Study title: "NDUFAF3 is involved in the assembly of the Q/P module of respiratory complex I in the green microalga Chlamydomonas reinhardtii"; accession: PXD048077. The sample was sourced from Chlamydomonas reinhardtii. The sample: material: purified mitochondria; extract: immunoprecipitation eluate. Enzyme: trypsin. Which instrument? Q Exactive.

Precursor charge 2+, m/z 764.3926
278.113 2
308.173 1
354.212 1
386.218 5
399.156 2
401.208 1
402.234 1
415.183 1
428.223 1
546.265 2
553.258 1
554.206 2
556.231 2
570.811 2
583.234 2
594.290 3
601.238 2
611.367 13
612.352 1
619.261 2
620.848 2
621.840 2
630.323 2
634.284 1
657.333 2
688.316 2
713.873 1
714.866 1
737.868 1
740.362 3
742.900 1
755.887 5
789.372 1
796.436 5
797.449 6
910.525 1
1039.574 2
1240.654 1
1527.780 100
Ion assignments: y4 386.218, y6 611.367, b6 619.261, y12 2+ 620.848, y14 2+ 713.873, parent-NH3 2+ 755.887, b8 789.372, y8 796.436, y12 1240.654, parent 1527.780
Top candidate: TGETTELGQPKPGGR
Estimated confidence: very high, 99%
Mods: none | Matched intensity: 72% | Bonds covered: 7 of 14 | Taxon: Chlamydomonas reinhardtii | Measured neutral mass: 1526.771 Da